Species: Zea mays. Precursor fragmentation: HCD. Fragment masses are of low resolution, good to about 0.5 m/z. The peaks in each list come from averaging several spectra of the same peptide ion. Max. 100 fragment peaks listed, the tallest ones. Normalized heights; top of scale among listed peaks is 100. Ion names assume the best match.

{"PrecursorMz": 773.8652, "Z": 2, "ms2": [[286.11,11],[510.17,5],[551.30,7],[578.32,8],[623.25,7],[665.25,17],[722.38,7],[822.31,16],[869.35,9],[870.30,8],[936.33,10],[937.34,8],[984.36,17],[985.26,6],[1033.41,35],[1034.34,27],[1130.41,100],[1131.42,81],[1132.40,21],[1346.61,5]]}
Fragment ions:
665.25: y13-H2O^2+ or y13-NH3^2+
822.31: y8
936.33: y9
1033.41: y10
1034.34: y10 13C
1130.41: y11
1131.42: y11 13C
1346.61: y13
Proposed peptide: ISSEPPNSASSVEDK, probability 90%
Elemental formula: C63H103N17O28
Explained intensity: 72%
Order not shown by the fragments: I1-S2, S3-E4, S8-K15